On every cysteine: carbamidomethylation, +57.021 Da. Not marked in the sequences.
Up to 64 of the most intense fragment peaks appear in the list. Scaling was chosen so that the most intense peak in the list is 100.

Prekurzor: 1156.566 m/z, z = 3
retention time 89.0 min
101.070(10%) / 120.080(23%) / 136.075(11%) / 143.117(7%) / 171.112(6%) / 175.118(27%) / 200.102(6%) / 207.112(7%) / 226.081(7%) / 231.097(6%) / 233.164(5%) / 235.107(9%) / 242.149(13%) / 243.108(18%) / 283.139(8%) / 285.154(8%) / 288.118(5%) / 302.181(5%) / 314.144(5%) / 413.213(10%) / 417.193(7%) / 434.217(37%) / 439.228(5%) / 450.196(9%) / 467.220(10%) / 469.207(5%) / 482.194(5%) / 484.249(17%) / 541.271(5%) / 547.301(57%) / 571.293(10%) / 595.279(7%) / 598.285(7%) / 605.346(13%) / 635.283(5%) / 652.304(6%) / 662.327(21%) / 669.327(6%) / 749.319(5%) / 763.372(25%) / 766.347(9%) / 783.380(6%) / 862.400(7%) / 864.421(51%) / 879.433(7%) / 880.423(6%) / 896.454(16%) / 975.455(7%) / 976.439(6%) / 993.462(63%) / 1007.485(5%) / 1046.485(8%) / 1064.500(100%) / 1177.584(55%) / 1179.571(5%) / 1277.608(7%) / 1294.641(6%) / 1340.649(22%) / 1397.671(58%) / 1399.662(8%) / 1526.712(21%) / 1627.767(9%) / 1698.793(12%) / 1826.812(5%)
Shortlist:
  GLNQAGQNIQNGVSFIQATEGYLAETTDIMQR, 0.99
Theoretical neutral mass: 3466.6787 Da
Matched intensity: 87%
Protein match: Flagellin (HMPREF9195_00385, A0AA87NND2)
Residues: 58-89
Interpreted peaks: 101.070 is Q immonium; 120.080 is F immonium; 136.075 is Y immonium; 143.117 is a2; 171.112 is b2; 175.118 is y1; 200.102 is internal QA; 207.112 is internal SF-CO; 231.097 is internal TE; 235.107 is internal SF; 242.149 is internal IQ; 243.108 is internal NQ; 285.154 is b3; 288.118 is internal TEG; 314.144 is internal NQA; 413.213 is b4; 417.193 is y3-NH3; 434.217 is y3; 467.220 is b5-NH3; 484.249 is b5; 541.271 is b6; 547.301 is y4; 652.304 is b7-NH3; 662.327 is y5; 669.327 is b7; 763.372 is y6; 766.347 is b8-NH3; 783.380 is b8; 864.421 is y7; 879.433 is b9-NH3; 896.454 is b9; 975.455 is y8-H2O; 976.439 is y8-NH3; 993.462 is y8; 1007.485 is b10-NH3; 1046.485 is y9-H2O; 1064.500 is y9; 1177.584 is y10; 1277.608 is b13-NH3; 1294.641 is b13; 1340.649 is y11; 1397.671 is y12; 1526.712 is y13; 1627.767 is y14; 1698.793 is y15

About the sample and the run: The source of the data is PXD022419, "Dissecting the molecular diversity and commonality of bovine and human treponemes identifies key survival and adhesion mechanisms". Experimental condition: material: cell pellet. Enzyme used for proteolysis: trypsin. Mass spectrometer: Q Exactive.